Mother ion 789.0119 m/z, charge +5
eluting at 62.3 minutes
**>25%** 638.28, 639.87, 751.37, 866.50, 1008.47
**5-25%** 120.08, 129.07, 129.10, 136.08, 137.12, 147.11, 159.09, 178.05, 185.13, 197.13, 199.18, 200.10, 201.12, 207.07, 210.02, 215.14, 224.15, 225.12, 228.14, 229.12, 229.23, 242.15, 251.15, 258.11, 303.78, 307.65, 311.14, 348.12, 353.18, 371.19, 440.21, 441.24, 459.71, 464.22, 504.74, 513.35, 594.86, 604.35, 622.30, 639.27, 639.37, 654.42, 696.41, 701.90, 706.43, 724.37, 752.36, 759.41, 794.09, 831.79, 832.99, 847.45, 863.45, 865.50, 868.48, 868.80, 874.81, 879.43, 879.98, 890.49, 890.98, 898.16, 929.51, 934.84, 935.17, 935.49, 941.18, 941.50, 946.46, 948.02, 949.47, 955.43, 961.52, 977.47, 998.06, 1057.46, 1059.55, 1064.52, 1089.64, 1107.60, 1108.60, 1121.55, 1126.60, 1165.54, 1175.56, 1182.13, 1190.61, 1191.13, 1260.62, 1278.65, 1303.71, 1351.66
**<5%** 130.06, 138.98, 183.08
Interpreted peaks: 185.13: y1 +R[+10.0083], 654.42: y6, 866.50: y8 +PD, 1089.64: y10 +SK[+8.0142], 594.86: y11++ +V, 1303.71: y12 +D, 701.90: y13++ +V, 759.41: y14++ +D, 879.98: y16++ +QI, 929.51: y17++ +V, 998.06: y18++ +H, 1126.60: y20++ +EQ, 1190.61: y21++ +Q, 794.09: y21+++, 831.79: y22+++ +I, 898.16: y24+++ +AQ, 251.15: b2 +LH, 638.28: b5 +EEE, 751.37: b6 +I, 879.43: b7 +Q, 440.21: b7++, 1008.47: b8 +E, 504.74: b8++, 1121.55: b9 +L, 1182.13: y21-NH3++, 197.13: internal LT-H2O, 200.10: internal QA, 201.12: internal ID-CO, 215.14: internal LT, 224.15: internal SK[+8.0142], 228.14: internal VQ, 229.12: internal ID, 242.15: internal IQ, 258.11: internal QE, 353.18: internal EIQ-H2O, 371.19: internal EIQ, 441.24: internal LQAQ
ID: LHEEEIQELQAQIQEQHVQIDVDVSK[+8.0142]PDLTAALR[+10.0083] (almost certain)
Elemental formula: C157[13C]12H276N42[15N]6O59 | Theoretical neutral mass: 3940.0297 Da | Precursor error: -1.7 ppm | Bond coverage: 21 of 33 | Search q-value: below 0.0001 | Organism: Homo sapiens

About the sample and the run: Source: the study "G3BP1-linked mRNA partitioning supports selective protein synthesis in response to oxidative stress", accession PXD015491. Biological source: Homo sapiens. Experimental condition: strain: PC-3; material: cells; extract: streptavidin pull-down of APEX-biotinylated proteins; silac mix: light empty-vector APEX control and heavy APEX-G3BP1. Proteins were cut into peptides with trypsin. Tandem mass spectra were obtained on Orbitrap Fusion Lumos by means of HCD fragmentation.